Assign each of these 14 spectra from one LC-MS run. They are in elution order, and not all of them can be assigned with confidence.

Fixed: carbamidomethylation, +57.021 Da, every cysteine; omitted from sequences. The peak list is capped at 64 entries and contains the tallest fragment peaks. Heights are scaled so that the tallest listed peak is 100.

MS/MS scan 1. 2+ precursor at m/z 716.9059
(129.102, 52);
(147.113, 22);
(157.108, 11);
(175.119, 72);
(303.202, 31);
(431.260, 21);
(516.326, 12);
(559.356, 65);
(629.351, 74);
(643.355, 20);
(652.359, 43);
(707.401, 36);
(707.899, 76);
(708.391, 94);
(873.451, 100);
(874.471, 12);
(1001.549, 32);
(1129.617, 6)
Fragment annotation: 147.11 -> y1; 303.20 -> y3; 431.26 -> y4; 559.36 -> y5; 516.33 -> b4; 873.45 -> b7; 1001.55 -> b8; 1129.62 -> b9; 643.36 -> b11^2; 129.10 -> y1-H2O; 629.35 -> y11-H2O^2; 707.40 -> parent-H2O^2; 707.90 -> parent-NH3^2
Match: RIVFNQDKQGVK picked at isotope +1 [0.90]

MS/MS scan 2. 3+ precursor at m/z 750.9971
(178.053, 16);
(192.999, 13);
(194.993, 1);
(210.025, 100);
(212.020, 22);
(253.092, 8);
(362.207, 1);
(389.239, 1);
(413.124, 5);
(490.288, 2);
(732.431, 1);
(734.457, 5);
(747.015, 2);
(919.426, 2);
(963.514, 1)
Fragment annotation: 919.43 -> y17^2; 253.09 -> b2; 413.12 -> b3
Match: DHCPETPANTAVDHMGCPLK picked at isotope +1 [0.60]

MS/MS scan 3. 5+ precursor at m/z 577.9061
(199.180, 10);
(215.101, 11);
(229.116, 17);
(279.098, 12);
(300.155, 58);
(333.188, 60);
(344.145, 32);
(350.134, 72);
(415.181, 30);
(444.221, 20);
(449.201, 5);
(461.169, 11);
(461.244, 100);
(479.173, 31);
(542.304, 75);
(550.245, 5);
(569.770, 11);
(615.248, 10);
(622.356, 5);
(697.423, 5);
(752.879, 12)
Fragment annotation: 333.19 -> y3; 461.24 -> y4; 300.16 -> b3; 622.36 -> b12^2; 444.22 -> y4-NH3
Match: ADLIGPGKHQLIPLHQPQTDTYQSAR picked at isotope +1 [0.60]

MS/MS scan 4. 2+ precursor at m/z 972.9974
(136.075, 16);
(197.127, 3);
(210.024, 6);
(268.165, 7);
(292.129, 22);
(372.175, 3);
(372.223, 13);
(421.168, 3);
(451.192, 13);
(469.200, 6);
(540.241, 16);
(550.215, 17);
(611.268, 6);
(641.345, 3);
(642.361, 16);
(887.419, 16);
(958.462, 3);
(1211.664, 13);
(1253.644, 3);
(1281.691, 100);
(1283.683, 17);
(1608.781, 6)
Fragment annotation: 372.22 -> y4; 1281.69 -> y12; 641.35 -> y12^2; 292.13 -> b2; 421.17 -> b3; 550.22 -> b4; 268.17 -> int. LPG; 372.18 -> int. EEL; 136.08 -> imm. Y
Match: YQEELPGLERPPYPGAK picked at isotope +1 [0.90]

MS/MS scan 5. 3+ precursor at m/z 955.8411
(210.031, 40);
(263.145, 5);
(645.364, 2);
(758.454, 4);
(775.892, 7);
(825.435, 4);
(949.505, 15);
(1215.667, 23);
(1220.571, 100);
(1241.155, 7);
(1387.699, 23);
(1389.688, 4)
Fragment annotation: 645.36 -> y7; 758.45 -> y8; 1215.67 -> y13; 775.89 -> b14^2; 825.44 -> b15^2; 949.51 -> parent-H2O^3
Match: EAAIHQQIHSQIGHVSAEAVLSGGGLVR picked at isotope +1 [0.30] / EAAIHQQIHSQIGHVSAEAVISGGGLVR picked at isotope +1 [0.30]

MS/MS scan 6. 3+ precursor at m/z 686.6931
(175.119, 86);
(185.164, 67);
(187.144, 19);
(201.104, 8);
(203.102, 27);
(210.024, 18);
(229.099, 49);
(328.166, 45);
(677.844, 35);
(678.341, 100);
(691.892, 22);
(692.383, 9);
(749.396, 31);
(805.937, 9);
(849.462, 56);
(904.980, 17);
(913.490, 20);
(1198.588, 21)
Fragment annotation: 175.12 -> y1; 691.89 -> y12^2; 749.40 -> y13^2; 805.94 -> y14^2; 849.46 -> y15^2; 913.49 -> y16^2; 904.98 -> y16-NH3^2; 203.10 -> a2
Match: TEQSLDLESLPAEQAIRR picked at isotope +2 [0.90]

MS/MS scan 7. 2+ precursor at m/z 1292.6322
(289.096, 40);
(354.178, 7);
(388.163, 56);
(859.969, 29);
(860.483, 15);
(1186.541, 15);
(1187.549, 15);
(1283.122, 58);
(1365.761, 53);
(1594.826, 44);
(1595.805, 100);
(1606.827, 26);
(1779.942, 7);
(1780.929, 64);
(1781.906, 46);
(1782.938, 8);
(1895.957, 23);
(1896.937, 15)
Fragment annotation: 1186.54 -> y11; 1781.91 -> y17; 1895.96 -> y18; 289.10 -> b2; 388.16 -> b3; 1283.12 -> parent-NH3^2; 1187.55 -> y11 iso1
Match: CQVLGENGKPVTLSMGCYGIGVSR picked at isotope +2 [0.40] / CQVLGEN[Deamidated]GKPVTLSMGCYGIGVSR picked at isotope +1 [0.10] / CQVLGENGKPVTLAM[Oxidation]GCYGIGVSR picked at isotope +2 [0.10]

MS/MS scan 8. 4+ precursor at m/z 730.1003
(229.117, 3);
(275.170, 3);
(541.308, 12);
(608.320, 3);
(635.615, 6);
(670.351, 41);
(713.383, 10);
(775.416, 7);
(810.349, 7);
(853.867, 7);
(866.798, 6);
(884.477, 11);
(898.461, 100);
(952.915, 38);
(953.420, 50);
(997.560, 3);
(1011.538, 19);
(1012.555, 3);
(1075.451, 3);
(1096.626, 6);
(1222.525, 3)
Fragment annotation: 1075.45 -> y9; 1222.53 -> y10; 810.35 -> y13^2; 853.87 -> y14^2; 952.92 -> y16^2; 635.62 -> y16^3; 541.31 -> b5; 670.35 -> b6; 898.46 -> b8; 1011.54 -> b9; 229.12 -> int. LD; 953.42 -> y16^2 iso1
Match: RLAAEELDLPTSPYHFADTYEDYAK picked at isotope +2 [0.85] / RLAAEELDLPTSPYHFADTFEDYSK picked at isotope +2 [0.05]

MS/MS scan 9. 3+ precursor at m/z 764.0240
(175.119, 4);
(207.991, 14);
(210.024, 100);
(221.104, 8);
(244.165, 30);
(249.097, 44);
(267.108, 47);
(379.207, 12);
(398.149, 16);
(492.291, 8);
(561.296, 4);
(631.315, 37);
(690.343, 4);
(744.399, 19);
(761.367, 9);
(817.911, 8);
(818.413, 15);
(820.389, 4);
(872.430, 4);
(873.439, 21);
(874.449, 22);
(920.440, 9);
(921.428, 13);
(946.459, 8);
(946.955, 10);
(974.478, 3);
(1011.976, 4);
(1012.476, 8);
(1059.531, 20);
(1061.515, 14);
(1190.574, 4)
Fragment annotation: 244.17 -> y2; 761.37 -> y6; 874.45 -> y7; 1059.53 -> y9; 1190.57 -> y10; 946.46 -> y16^2; 1011.98 -> y17^2; 267.11 -> b2; 398.15 -> b3; 249.10 -> b2-H2O; 379.21 -> int. QLH; 946.96 -> y16^2 iso1; 1012.48 -> y17^2 iso1
Match: EHMTMLQDLMGQLHQDHPK picked at isotope +1 [0.90]

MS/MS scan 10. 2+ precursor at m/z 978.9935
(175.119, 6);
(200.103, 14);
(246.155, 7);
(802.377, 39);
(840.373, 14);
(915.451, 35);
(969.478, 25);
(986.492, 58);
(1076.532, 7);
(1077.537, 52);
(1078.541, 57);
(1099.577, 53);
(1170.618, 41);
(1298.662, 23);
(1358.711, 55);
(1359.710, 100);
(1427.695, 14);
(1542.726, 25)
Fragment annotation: 175.12 -> y1; 802.38 -> y6; 915.45 -> y7; 986.49 -> y8; 1099.58 -> y9; 1170.62 -> y10; 1298.66 -> y11; 1427.70 -> y12; 1542.73 -> y13; 200.10 -> b2; 840.37 -> b8-NH3; 969.48 -> parent-H2O^2
Match: QATLDEQALALTAYEYR picked at isotope +1 [0.99]

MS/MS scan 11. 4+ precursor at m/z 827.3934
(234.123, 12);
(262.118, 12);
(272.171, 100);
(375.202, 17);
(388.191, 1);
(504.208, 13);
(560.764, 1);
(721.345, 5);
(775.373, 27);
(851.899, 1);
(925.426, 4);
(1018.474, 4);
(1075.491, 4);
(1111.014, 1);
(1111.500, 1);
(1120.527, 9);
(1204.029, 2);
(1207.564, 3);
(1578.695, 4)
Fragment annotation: 272.17 -> y2; 775.37 -> y7; 388.19 -> y7^2; 851.90 -> y15^2; 925.43 -> y16^2; 1018.47 -> y18^2; 1075.49 -> y19^2; 1111.01 -> y20^2; 262.12 -> b2; 375.20 -> b3; 234.12 -> a2; 504.21 -> int. PAGYD
Match: NFLFTYLGQANGEFTQRPDAQMPAGYDPR picked at isotope +2 [0.80] / NFLFTYLGQAN[Deamidated]GEFTQRPDAQMPAGYDPR picked at isotope +1 [0.05]

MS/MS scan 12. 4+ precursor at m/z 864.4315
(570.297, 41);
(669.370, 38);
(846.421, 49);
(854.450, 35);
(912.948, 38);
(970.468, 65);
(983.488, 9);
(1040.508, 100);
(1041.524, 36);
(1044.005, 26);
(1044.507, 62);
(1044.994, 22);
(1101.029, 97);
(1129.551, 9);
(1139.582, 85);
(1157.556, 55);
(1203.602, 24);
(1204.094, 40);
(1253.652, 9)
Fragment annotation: 846.42 -> y7; 983.49 -> y8; 912.95 -> y16^2; 970.47 -> y17^2; 1044.01 -> y18^2; 1101.03 -> y19^2; 1157.56 -> y20^2; 570.30 -> b5; 669.37 -> b6; 854.45 -> b8; 1040.51 -> b10; 1139.58 -> b11; 1041.52 -> b20-H2O^2; 1044.51 -> y18^2 iso1
Match: ARDINVGQGEVINFDVGVTDQIEHGPFPWSR picked at isotope +2 [0.90]

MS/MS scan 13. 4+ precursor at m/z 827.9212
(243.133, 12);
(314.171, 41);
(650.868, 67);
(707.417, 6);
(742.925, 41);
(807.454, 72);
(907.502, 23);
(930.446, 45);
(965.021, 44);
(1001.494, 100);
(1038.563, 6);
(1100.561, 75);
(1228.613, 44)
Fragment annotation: 650.87 -> y13^2; 707.42 -> y14^2; 742.93 -> y15^2; 807.45 -> y16^2; 907.50 -> y18^2; 965.02 -> y19^2; 1038.56 -> y20^2; 930.45 -> b8; 243.13 -> int. LE; 314.17 -> int. LEA
Match: EDPRDAFVSNTFDSLEALPAGSIVGTSSLRR picked at isotope +1 [0.90]

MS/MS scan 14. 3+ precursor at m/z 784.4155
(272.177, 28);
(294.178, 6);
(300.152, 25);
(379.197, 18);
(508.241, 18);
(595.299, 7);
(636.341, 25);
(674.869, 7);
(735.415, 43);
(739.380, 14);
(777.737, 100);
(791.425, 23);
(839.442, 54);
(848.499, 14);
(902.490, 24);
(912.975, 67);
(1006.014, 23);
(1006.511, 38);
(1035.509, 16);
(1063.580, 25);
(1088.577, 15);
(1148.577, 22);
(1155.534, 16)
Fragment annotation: 636.34 -> y5; 735.42 -> y6; 848.50 -> y7; 1063.58 -> y9; 674.87 -> y12^2; 739.38 -> y13^2; 839.44 -> y15^2; 912.98 -> y16^2; 1006.01 -> y18^2; 379.20 -> b4-NH3; 508.24 -> b5-NH3; 1155.53 -> b11-H2O; 777.74 -> parent-H2O^3; 1006.51 -> y18^2 iso1
Match: QPLGEFSLEGDLSQIVGRFEK picked at isotope +2 [0.90]

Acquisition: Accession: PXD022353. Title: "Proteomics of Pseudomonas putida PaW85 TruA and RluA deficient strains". The sample analysed here came from Pseudomonas putida KT2440. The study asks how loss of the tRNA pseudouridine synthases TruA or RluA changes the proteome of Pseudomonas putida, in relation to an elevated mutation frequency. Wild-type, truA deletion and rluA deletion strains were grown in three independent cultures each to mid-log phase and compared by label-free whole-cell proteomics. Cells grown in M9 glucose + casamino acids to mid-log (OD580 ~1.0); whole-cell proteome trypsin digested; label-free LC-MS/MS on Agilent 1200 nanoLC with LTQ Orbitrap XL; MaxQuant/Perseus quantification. Sample conditions: strain: PaW85 (KT2440 isogenic); material: whole cells; genotype: rluA deletion; medium: M9 glucose + casamino acids; time: mid-log phase. Digestion: trypsin. Acquisition instrument: LTQ Orbitrap XL.